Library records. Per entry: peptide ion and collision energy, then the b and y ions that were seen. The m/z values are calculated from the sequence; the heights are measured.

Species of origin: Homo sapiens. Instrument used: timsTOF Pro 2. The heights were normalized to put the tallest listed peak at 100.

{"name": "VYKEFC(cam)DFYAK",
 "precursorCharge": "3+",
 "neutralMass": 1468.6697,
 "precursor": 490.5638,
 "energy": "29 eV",
 "ions": [[1079.450,46,"y(8)"],[950.408,11,"y(7)"],[643.309,26,"y(5)"],[604.276,79,"y(9) 2+"],[540.229,62,"y(8) 2+"],[528.282,78,"y(4)"],[520.277,45,"b(4)"],[391.234,85,"b(3)"],[381.213,56,"y(3)"],[218.150,100,"y(2)"]]}

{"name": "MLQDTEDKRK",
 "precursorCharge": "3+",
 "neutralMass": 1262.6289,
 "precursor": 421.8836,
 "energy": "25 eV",
 "ions": [[891.453,43,"y(7)"],[675.378,66,"y(5)"],[546.336,42,"y(4)"],[510.259,100,"y(8) 2+"],[431.309,19,"y(3)"],[303.214,53,"y(2)"]]}

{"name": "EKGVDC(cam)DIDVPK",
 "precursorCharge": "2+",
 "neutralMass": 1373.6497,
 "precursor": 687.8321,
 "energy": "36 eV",
 "ions": [[1131.499,17,"b(10)"],[1117.519,59,"y(10)"],[1060.498,8,"y(9)"],[1032.430,23,"b(9)"],[961.430,26,"y(8)"],[917.403,28,"b(8)"],[846.403,8,"y(7)"],[804.319,29,"b(7)"],[686.372,32,"y(6)"],[571.345,22,"y(5)"],[529.262,25,"b(5)"],[458.261,44,"y(4)"],[414.235,20,"b(4)"],[343.234,100,"y(3)"],[315.166,7,"b(3)"],[244.166,67,"y(2)"]]}